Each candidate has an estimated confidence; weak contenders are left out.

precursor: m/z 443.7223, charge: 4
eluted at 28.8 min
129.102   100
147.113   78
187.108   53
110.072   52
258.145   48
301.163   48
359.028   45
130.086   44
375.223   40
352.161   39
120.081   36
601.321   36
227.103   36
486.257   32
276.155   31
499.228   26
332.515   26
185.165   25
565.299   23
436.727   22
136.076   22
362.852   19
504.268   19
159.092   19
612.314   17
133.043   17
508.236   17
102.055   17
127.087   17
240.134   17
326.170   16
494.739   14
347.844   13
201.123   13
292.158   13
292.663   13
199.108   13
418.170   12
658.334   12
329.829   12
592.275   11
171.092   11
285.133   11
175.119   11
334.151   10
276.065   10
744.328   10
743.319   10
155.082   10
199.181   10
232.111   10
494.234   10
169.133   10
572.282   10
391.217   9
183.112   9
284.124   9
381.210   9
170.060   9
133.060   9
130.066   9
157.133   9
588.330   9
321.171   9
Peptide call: DVHFLKDC(+57.02)VGPEVEK (confidence 99%)
Modified residues: carbamidomethylation on C8
Share of listed intensity explained: 66%
Bonds covered: 10 of 14
Source protein: Phosphoglycerate kinase (pgk1, B5DFX8)
Location: 92-106
Organism: Salmo salar
Precursor neutral mass: 1770.860 Da
Order not shown by the fragments: D1-H3, K6-C8
Ions assigned:
147.11	y1
276.16	y2
375.22	y3
504.27	y4
601.32	y5
301.16	y5^2+
658.33	y6
352.16	b3
499.23	b4
612.31	b5
508.24	b8^2+
129.10	y1-H2O
130.09	y1-NH3
258.15	y2-H2O
130.07	y2-NH3^2+
486.26	y4-H2O
292.16	y5-H2O^2+
334.15	b3-H2O
187.11	a2
127.09	int(GP-CO)
155.08	int(GP)
199.11	int(PE-CO)
227.10	int(PE)
276.07	int(DC(+57.02))
284.12	int(GPE)
285.13	int(HF)
326.17	int(PEV)
102.06	imm. E
110.07	imm. H
120.08	imm. F
133.04	imm. C(cam)

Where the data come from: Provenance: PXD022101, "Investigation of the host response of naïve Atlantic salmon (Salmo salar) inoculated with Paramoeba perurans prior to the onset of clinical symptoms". The sample comes from Salmo salar. Sample conditions: material: blood serum. Proteins were digested with trypsin. Spectra from Q Exactive, fragmentation method HCD.